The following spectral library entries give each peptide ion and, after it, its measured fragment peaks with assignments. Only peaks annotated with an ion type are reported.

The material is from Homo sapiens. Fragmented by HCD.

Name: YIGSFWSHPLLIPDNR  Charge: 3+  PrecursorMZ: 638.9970
m/z 110.0712 (16) "imm. H"; m/z 120.0806 (34) "imm. F"; m/z 136.0754 (100) "imm. Y"; m/z 159.0911 (13) "imm. W"; m/z 175.1186 (10) "y1"; m/z 183.1486 (3) "internal PL-CO"; m/z 211.1436 (4) "internal PL"; m/z 225.0974 (4) "internal SH"; m/z 249.1591 (67) "a2"; m/z 272.1341 (5) "y2-NH3"
m/z 274.1182 (5) "internal WS"; m/z 277.1541 (8) "b2"; m/z 289.1610 (46) "y2"; m/z 324.2270 (4) "internal PLL"; m/z 484.2151 (7) "y4-NH3"; m/z 501.2408 (24) "y4"; m/z 528.7977 (3) "y9-H2O^2"; m/z 537.8036 (3) "y9^2"; m/z 614.3288 (7) "y5"; m/z 727.4132 (5) "y6"
m/z 819.9197 (8) "y14^2"; m/z 820.4216 (9) "y14^2 13C"; m/z 840.4968 (3) "y7"; m/z 937.5442 (47) "y8"; m/z 1074.6019 (3) "y9"; m/z 1161.6362 (6) "y10"
ID confidence: 99%